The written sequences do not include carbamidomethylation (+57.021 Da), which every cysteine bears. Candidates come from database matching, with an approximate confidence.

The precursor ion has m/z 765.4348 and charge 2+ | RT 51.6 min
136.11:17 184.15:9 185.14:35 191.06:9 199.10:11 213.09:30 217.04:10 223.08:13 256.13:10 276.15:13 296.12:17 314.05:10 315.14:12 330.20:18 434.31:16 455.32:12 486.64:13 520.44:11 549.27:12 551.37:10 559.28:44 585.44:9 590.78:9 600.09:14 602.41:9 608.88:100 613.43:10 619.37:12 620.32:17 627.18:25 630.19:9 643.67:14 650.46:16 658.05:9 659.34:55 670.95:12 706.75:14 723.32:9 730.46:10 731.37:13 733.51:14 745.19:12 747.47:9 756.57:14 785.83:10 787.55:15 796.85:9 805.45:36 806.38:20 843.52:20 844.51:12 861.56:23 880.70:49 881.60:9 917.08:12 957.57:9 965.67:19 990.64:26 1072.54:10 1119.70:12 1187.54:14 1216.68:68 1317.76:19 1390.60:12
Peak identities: 434.31 (y3 +K(+8.01)LR(+10.01)), 549.27 (y4 +D), 620.32 (y5 +A), 733.51 (y6 +L), 861.56 (y7 +Q), 990.64 (y8 +E), 1119.70 (y9 +E), 1216.68 (y10 +P), 608.88 (y10²⁺), 1317.76 (y11 +T), 659.34 (y11²⁺), 213.09 (b2 +VL), 602.41 (y5-H2O), 843.52 (y7-H2O), 296.12 (b3-H2O), 185.14 (y1 or a2), 756.57 (precursor-H2O²⁺)
Candidate: VLTPEEQLADK(+8.01)LR(+10.01)
Confidence: 99%
PTMs: a heavy SILAC label on K11 and a heavy SILAC label on R13; Molecular formula: C54[13C]12H114N12[15N]6O22; Error: -1.9 ppm; Share of listed intensity explained: 42%; Cleavages seen: 9 of 12; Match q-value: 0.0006; Taxon: Homo sapiens

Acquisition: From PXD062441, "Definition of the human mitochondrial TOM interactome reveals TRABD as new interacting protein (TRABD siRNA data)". The sample was prepared from Homo sapiens. The sample: strain: HEK293 Flp-In T-REx; material: whole cell lysate; medium: SILAC DMEM high glucose with 10% dialyzed FBS; time: 72 h after siRNA transfection; silac mix: TRABD siRNA versus non-targeting siRNA. Proteins were subjected to digestion with trypsin. For these measurements the instrument was Orbitrap Ascend and fragmentation was done by HCD. Expect fragment mass errors of up to 0.5 m/z.